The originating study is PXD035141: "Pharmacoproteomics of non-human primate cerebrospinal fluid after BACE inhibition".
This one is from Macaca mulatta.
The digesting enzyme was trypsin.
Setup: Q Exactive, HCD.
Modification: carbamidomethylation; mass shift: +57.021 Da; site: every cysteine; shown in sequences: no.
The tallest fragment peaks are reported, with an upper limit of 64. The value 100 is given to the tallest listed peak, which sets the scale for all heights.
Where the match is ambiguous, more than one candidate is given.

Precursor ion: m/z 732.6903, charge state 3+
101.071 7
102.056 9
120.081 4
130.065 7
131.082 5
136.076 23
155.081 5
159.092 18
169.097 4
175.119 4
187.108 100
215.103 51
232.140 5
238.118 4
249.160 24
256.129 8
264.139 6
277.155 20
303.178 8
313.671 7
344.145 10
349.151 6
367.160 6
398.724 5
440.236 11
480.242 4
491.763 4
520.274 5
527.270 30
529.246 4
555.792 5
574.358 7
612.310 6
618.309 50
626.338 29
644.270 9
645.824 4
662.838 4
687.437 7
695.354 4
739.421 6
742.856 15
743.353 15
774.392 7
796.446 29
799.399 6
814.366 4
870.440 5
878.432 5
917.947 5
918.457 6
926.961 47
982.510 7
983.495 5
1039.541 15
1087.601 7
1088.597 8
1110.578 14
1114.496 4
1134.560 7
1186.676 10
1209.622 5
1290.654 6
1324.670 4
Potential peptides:
1. DVEPGTLCDVAGWGIVSHAGR	99%
Modifications: only the fixed ones | Formula: C94H146N28O31S | Precursor error: +2.8 ppm | Matched intensity: 73% | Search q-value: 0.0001 | Neutral mass: 2195.049 Da | Order taken from the database: D1-V2, G5-T6, D9-V10
What each peak is:
102.06 immonium E
155.08 int PG
159.09 immonium W
175.12 y1
187.11 a2
215.10 b2
232.14 y2
238.12 int PGT-18
256.13 int PGT
264.14 y5^2
303.18 y3
313.67 y6^2
344.15 b3
398.72 y8^2
440.24 y4
491.76 y9^2
520.27 y10^2
527.27 y5
529.25 int PGTLC
555.79 y11^2
618.31 y18^3
626.34 y6
644.27 int PGTLCD
662.84 y13^2
739.42 y7
742.86 y14^2
743.35 y14^2 M+1
796.45 y8
799.40 y15^2
878.43 y17^2
917.95 y18-18^2
918.46 y18-18^2 M+1
926.96 y18^2
982.51 y9
1039.54 y10
1110.58 y11
1324.67 y13